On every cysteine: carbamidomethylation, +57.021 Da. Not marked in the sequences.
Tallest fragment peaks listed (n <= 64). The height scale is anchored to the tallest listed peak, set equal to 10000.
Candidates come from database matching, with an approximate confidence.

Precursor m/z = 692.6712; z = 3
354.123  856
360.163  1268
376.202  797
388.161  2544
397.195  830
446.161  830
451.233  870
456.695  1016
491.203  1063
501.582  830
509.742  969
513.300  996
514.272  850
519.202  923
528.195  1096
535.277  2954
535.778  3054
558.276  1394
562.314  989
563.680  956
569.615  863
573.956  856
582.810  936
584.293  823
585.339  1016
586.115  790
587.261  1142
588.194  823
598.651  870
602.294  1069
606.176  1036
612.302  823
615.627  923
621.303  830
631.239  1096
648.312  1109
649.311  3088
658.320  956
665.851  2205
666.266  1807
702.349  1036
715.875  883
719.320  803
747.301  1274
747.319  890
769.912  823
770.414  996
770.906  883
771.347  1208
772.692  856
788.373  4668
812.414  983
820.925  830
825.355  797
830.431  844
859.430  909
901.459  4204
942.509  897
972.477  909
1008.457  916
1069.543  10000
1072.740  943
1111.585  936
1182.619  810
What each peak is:
y_6	788.373
y_7 +L	901.459
y_7(2+)	451.233
y_9 +PA	1069.543
y_9(2+)	535.277
y_10 +L	1182.619
b_3 +DIM	360.163
b_6 +CQV	747.319
y_6-17	771.347
y_10-18(2+)	582.810
y_13-18(2+)	769.912
y_13-17(2+)	770.414
y_16-17(2+)	972.477
a_6	719.320
internal CQV	388.161
internal MCQV	519.202
y_9(2+) 13C	535.778
Likeliest peptide: DIMCQVFLPALSFNQHR
Chance of being right: 90%
Mods: only the fixed ones; Molecular formula: C92H142N26O25S2; Calculated mass: 2075.0081 Da; Cleavages seen: 6 of 16; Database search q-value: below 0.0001; Measured neutral mass: 2074.992 Da; Order not shown by the fragments: D1-M3, C4-V6, P9-A10, S12-R17

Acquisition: Conditions of this sample: organism: Macaca fascicularis; material: sperm. The digestion used trypsin. Acquisition instrument: timsTOF Pro.